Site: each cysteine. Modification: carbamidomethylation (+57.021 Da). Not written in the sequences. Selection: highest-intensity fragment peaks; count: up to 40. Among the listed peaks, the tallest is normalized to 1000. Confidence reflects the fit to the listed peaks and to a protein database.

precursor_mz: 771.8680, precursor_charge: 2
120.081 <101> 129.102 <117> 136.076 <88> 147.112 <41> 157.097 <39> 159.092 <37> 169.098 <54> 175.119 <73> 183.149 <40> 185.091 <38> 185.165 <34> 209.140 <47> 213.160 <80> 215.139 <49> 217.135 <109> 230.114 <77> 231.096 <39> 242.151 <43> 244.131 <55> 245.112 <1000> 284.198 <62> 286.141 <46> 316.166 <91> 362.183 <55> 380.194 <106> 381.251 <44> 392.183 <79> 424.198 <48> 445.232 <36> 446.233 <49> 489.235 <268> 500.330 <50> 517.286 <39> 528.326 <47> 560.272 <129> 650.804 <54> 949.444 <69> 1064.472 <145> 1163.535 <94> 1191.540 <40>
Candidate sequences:
1. ELHVDYYEVYGR, probability 90%
Modified residues: none
Chemical formula: C71H99N17O22
Theoretical neutral mass: 1541.7151 Da
Precursor error: +4.1 ppm
Matched intensity: 20%
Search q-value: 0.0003
Fragment assignments: 136.076 -> immonium Y, 175.119 -> y1, 215.139 -> a2, 362.183 -> b3-H2O, 380.194 -> b3, 650.804 -> y10 2+, 949.444 -> y7, 1064.472 -> y8, 1163.535 -> y9

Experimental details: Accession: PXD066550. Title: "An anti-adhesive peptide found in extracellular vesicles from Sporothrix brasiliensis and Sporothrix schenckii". The biological material was derived from Sporothrix sp. The peptides come from proteins digested with trypsin. Tandem mass spectra were obtained on Orbitrap Exploris 480 by means of HCD fragmentation.